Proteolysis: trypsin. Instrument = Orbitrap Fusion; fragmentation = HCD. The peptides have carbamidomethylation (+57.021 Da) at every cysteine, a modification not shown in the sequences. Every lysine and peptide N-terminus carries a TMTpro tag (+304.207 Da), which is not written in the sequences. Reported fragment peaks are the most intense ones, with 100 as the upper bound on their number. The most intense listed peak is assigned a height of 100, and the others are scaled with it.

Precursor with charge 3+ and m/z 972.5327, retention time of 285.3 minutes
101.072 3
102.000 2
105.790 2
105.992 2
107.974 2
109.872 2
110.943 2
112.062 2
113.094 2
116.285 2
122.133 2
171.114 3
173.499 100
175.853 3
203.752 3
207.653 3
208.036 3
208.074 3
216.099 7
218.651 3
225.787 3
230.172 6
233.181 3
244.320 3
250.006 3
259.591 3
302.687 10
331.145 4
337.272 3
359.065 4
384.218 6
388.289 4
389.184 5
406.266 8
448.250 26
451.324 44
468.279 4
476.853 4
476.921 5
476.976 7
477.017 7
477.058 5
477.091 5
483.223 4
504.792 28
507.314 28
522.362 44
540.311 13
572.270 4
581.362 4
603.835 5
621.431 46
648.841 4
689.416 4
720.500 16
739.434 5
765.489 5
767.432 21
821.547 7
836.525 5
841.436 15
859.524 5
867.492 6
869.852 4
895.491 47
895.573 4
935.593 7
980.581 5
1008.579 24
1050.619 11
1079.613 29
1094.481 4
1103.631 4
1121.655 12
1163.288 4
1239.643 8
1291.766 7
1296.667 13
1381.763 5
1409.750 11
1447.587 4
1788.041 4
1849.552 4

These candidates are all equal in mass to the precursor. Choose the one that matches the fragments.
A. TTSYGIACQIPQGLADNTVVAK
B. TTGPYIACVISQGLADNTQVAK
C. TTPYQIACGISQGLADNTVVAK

(C)
Matched b and y ions by option: 11 for A, 8 for B and 18 for C.

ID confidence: confident
Peaks accounted for: 451.324 y1 | 522.362 y2 | 621.431 y3 | 720.500 y4 | 821.547 y5 | 935.593 y6 | 1050.619 y7 | 1121.655 y8 | 1291.766 y10 | 406.266 b1 | 507.314 b2 | 767.432 b4 | 895.491 b5 | 1008.579 b6 | 1079.613 b7 | 1239.643 b8 | 1296.667 b9 | 1409.750 b10 | 739.434 a4 | 867.492 a5 | 980.581 a6 | 1381.763 a10 | 171.114 internal GI | 216.099 internal SQ | 331.145 internal CGI | 389.184 internal PYQ | 101.072 immonium Q